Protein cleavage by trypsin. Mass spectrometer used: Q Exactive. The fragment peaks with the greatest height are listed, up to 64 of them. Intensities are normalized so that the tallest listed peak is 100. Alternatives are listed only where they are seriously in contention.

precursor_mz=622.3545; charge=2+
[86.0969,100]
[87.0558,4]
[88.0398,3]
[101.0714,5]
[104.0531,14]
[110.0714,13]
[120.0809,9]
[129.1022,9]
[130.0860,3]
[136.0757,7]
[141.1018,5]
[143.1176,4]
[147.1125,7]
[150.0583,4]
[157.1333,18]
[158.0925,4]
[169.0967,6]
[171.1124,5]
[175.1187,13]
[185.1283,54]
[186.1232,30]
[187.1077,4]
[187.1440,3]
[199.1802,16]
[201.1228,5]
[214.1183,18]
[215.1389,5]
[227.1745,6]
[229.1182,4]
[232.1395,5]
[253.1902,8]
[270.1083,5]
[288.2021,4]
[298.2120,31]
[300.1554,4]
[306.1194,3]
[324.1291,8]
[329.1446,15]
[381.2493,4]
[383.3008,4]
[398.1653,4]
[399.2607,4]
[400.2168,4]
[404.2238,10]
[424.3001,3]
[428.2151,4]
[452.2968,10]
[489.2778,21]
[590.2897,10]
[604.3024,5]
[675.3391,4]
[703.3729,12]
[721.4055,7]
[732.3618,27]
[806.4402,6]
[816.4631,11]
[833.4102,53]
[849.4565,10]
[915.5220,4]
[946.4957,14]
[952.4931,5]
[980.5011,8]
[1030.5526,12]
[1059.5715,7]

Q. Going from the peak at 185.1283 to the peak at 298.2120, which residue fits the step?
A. Gap: 113.0837 | Match: leucine or isoleucine (L/I) | Residue mass: 113.0841

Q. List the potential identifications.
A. IALITGADSGIGR [0.99]

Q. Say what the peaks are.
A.
m/z 86.0969: imm L/I
m/z 88.0398: imm D
m/z 143.1176: int GI-CO
m/z 157.1333: a2
m/z 158.0925: y1-NH3
m/z 171.1124: int GI
m/z 175.1187: y1
m/z 185.1283: b2
m/z 187.1440: int IT-CO
m/z 199.1802: int LI-CO
m/z 215.1389: int IT
m/z 227.1745: int LI
m/z 232.1395: y2
m/z 298.2120: b3
m/z 399.2607: int ALIT
m/z 489.2778: y5
m/z 604.3024: y6
m/z 675.3391: y7
m/z 732.3618: y8
m/z 833.4102: y9
m/z 946.4957: y10
m/z 1059.5715: y11

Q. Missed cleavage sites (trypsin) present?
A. It has none.

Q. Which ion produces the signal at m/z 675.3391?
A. m/z 675.3391 is y7: the last 7 residues (ADSGIGR), charge 1+.

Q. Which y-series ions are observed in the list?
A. y1, y2, y5, y6, y7, y8, y9, y10 and y11.

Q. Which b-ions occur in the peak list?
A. b2 and b3.